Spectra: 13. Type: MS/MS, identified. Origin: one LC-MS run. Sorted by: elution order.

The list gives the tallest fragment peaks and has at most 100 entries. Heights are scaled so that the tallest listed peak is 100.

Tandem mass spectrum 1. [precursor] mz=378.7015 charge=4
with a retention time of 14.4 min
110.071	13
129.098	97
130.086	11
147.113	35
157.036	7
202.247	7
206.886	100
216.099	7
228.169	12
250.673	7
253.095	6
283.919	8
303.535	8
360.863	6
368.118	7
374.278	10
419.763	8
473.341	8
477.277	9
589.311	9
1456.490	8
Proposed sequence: TNQNTDDHLVVKK (prob. 99%)
Labelled peaks:
ion	m/z
Imm-H	110.07
y1-NH3	130.09
y1	147.11
b2	216.10
y3	374.28
y7++	419.76
y8++	477.28

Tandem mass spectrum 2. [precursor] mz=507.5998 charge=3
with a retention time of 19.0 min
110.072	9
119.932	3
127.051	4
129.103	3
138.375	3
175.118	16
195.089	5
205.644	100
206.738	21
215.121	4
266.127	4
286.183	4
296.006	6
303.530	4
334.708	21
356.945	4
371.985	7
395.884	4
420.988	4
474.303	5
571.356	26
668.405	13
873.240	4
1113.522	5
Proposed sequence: GDVAGHTTNPPTVVR (prob. 90%)
Labelled peaks:
ion	m/z
Imm-H	110.07
y1	175.12
int AGH	266.13
y5++	286.18
y6++	334.71
y4	474.30
y5	571.36
y6	668.41

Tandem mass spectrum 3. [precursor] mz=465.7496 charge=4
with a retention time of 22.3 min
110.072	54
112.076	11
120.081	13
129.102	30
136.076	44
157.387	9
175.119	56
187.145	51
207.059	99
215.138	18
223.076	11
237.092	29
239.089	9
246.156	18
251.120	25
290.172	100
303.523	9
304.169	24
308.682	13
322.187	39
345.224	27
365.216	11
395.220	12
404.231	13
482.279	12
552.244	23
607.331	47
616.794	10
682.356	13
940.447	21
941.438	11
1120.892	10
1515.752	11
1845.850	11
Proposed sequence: ALREHVTIEEAEHVAR (prob. 99%)
Labelled peaks:
ion	m/z
Imm-H	110.07
y1	175.12
y2	246.16
b5++	304.17
y3	345.22
b7-H2O++	395.22
b7++	404.23
y4	482.28
b5	607.33
y6	682.36
y8	940.45
b13	1515.75

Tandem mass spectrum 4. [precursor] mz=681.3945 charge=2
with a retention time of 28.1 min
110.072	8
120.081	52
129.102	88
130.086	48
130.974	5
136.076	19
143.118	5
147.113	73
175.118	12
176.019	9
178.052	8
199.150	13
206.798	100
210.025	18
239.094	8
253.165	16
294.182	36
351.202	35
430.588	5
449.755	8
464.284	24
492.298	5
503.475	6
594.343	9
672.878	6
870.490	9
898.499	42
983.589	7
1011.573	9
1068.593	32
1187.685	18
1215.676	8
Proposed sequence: LRKELEELGFK (prob. 90%)
Labelled peaks:
ion	m/z
Imm-F	120.08
y1-H2O	129.10
y1-NH3	130.09
y1	147.11
b2-NH3	253.17
y2	294.18
y3	351.20
b7++	449.76
y4	464.28
prec-NH3++	672.88
b7	898.50
a8	983.59
b8	1011.57
b9	1068.59
a10	1187.69
b10	1215.68

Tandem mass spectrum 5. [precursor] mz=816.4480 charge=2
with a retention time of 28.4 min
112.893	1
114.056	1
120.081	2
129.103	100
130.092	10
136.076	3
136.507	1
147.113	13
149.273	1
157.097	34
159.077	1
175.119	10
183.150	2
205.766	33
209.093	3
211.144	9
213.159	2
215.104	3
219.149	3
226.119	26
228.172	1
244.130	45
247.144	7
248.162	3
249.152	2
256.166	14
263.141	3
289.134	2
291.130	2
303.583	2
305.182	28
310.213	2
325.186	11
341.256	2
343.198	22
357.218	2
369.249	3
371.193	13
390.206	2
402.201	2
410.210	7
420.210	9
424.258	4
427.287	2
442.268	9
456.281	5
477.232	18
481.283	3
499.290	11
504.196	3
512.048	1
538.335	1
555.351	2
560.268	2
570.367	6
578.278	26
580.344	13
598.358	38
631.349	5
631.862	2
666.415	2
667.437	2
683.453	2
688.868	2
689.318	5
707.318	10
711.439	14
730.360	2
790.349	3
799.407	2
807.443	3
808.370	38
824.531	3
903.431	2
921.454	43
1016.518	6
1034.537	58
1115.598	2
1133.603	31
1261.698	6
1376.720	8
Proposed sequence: GVVDKVIITETGDGTK (prob. 99%)
Labelled peaks:
ion	m/z
a2	129.10
y1	147.11
b2	157.10
int TG	159.08
int VI	213.16
int VD	215.10
a3	228.17
int DK	244.13
y2	248.16
b3	256.17
y3	305.18
int KVI	341.26
a4	343.20
b4	371.19
y4-H2O	402.20
y4	420.21
int VVDK	442.27
int DKVI	456.28
y5	477.23
b5-H2O	481.28
b5	499.29
y6-H2O	560.27
y6	578.28
b6-H2O	580.34
b6	598.36
y12++	631.35
y13++	688.87
y7-H2O	689.32
y7	707.32
b7	711.44
prec-H2O++	807.44
y8	808.37
b8	824.53
y9	921.45
y10-H2O	1016.52
y10	1034.54
y11-H2O	1115.60
y11	1133.60
y12	1261.70
y13	1376.72

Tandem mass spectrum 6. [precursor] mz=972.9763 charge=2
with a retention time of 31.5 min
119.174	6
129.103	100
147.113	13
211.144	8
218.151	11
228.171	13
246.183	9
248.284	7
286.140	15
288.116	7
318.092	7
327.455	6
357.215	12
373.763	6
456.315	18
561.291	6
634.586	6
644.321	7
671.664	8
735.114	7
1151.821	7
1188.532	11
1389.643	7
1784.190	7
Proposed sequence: VKETGEIFDTTYEDVAK (prob. 90%)
Labelled peaks:
ion	m/z
y1-H2O	129.10
y1	147.11
b2-NH3	211.14
y2	218.15
b2	228.17
int DVA	286.14
b3	357.22
y5	561.29
b6	644.32

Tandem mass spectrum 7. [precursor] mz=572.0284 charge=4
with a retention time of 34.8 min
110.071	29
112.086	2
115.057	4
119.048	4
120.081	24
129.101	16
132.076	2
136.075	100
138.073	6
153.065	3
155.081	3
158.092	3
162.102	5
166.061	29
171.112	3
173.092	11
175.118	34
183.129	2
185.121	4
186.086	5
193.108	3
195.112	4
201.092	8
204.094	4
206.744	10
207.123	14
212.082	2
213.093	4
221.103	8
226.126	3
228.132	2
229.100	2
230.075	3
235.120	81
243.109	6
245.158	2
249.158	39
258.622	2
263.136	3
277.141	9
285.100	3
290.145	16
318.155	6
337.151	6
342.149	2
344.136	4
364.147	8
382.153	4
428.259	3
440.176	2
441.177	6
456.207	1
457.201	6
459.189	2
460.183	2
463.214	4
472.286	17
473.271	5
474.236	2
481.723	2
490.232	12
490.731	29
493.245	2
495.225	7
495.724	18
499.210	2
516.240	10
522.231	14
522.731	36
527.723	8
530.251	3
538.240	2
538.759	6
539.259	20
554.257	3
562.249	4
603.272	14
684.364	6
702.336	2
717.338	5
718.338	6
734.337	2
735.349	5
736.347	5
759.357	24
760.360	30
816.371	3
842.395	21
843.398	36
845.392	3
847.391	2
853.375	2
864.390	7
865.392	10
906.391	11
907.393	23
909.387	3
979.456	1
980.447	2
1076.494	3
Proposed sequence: AEYVIDNNLLPHM(ox)GVSPEDR (prob. 99%)
Labelled peaks:
ion	m/z
Imm-H	110.07
Imm-R-NH3	112.09
Imm-Y	136.08
y1-NH3	158.09
a2	173.09
y1	175.12
y3-H2O++	201.09
y4++	258.62
y2	290.15
b3	364.15
int PHM(ox)	382.15
int IDNN	457.20
b4	463.21
y9-CH4SO++	490.23
y4-NH3	499.21
y4	516.24
y9++	522.23
int PHM(ox)GV	538.24
y10-NH3++	562.25
y5	603.27
y6	702.34
y7	759.36
y8-CH4SO	842.40
y8	906.39
y9-CH4SO	979.46

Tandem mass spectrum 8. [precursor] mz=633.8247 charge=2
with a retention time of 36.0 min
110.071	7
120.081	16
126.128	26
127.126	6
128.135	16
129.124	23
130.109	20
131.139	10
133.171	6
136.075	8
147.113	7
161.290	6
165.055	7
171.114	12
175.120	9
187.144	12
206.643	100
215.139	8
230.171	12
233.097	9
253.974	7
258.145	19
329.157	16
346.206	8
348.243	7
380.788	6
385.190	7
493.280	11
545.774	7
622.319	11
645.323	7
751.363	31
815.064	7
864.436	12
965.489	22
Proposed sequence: LGMTIEEFAQK (prob. 99%)
Labelled peaks:
ion	m/z
Imm-F	120.08
y1	147.11
b2	171.11
y2-NH3	258.15
y3	346.21
b4-H2O	385.19
y4	493.28
y5	622.32
b6	645.32
y6	751.36
y7	864.44
y8	965.49

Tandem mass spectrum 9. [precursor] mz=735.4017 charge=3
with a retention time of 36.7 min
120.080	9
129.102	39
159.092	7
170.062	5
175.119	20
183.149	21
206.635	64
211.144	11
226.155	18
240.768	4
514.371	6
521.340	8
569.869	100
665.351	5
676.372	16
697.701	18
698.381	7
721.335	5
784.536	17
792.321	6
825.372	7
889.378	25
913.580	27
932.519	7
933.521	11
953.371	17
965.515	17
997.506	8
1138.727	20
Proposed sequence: IPPTM(ox)FTM(ox)DPKEAAKIILR (prob. 90%)
Labelled peaks:
ion	m/z
Imm-F	120.08
y1	175.12
a2	183.15
b2	211.14
int PK	226.16
y4	514.37
y9++	521.34
y10++	569.87
y17+++	665.35
y18+++	697.70
y7	784.54
y8	913.58
y10	1138.73

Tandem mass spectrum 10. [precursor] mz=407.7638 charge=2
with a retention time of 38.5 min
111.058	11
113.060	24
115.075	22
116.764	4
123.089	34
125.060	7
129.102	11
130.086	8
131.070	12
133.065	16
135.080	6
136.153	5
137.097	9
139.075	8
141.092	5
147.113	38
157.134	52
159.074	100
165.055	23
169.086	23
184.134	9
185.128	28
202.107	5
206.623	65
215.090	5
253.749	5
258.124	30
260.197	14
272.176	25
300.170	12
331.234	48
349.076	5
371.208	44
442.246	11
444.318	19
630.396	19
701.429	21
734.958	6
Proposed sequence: IAWIALK (prob. 99%)
Labelled peaks:
ion	m/z
y1-H2O	129.10
y1-NH3	130.09
y1	147.11
a2	157.13
b2	185.13
y2	260.20
y3	331.23
b3	371.21
int AWIA	442.25
y4	444.32
y5	630.40
y6	701.43

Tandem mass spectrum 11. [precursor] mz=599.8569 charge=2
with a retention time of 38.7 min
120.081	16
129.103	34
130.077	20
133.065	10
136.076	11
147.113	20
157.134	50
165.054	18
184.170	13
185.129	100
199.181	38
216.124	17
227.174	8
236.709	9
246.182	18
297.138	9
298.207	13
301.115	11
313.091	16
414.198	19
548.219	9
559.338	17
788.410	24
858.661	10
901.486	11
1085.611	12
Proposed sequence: IALINDALEVK (prob. 99%)
Labelled peaks:
ion	m/z
y1-H2O	129.10
y1	147.11
a2	157.13
b2	185.13
int LI	227.17
y2	246.18
b3	298.21
int INDA	414.20
y5	559.34
y7	788.41
y8	901.49
y10	1085.61

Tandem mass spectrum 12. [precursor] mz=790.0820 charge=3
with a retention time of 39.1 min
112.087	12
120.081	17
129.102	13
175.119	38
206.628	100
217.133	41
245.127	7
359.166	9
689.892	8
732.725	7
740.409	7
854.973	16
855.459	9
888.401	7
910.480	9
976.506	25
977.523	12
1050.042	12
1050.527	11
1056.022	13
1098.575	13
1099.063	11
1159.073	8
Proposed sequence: ATPFNEQTTHIEVVVEEIRR (prob. 90%)
Labelled peaks:
ion	m/z
Imm-R-NH3	112.09
Imm-F	120.08
y1	175.12
y11++	689.89
y12++	740.41
y14++	854.97
y15-H2O++	910.48
y16++	976.51
y17++	1050.04
y18++	1098.58

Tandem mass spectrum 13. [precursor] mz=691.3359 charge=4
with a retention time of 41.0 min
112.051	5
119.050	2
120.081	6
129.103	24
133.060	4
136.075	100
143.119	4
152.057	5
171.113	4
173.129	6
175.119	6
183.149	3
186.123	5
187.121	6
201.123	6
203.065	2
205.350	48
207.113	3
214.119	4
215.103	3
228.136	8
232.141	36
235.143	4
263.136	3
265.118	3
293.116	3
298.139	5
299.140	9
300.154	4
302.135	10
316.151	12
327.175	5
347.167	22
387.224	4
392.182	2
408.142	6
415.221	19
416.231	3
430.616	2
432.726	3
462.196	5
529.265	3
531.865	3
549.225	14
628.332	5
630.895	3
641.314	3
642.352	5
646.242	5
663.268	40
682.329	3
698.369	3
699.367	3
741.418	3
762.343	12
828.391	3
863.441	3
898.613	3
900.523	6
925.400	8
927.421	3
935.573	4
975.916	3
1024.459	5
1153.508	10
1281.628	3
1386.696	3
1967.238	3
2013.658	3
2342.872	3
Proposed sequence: ISDVINVAYYEDVKEVYVNSDDGR (prob. 99%)
Labelled peaks:
ion	m/z
Imm-Y	136.08
int VA-CO	143.12
int VA	171.11
a2	173.13
y1	175.12
int NV-CO	186.12
b2	201.12
int SD	203.07
int NV	214.12
int DV	215.10
int IN	228.14
y2	232.14
int YE-CO	265.12
int YE	293.12
b3-H2O	298.14
int SDV	302.14
b3	316.15
y3	347.17
a4	387.22
int EVY	392.18
int YED	408.14
b4	415.22
y4	462.20
y5	549.23
y11++	641.31
b6	642.35
y6-NH3	646.24
y6	663.27
y12-NH3++	682.33
b7	741.42
y7	762.34
y8	925.40
y9	1024.46
y10	1153.51
y11	1281.63

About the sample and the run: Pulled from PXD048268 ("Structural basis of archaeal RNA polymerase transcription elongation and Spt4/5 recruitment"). Organism of origin: Pyrococcus furiosus. Structure-function study of archaeal RNA polymerase and Spt4/5 in Pyrococcus furiosus. Affinity purification-mass spectrometry compared His-tagged RNA polymerase (rpoD-tagged strain) pulldowns with a His-tag-only control strain to identify interacting proteins, four replicates each. Conditions of this sample: material: His-tag affinity eluate from cell lysate; genotype: His-tagged rpoD (RNA polymerase subunit D); treatment: pulldown bait: His-tagged RNA polymerase; time: 12 hours growth; medium: half-strength SME with yeast extract, peptone, pyruvate; setting: 95 °C, anaerobic. Proteins were digested with trypsin. Measured on Q Exactive HF.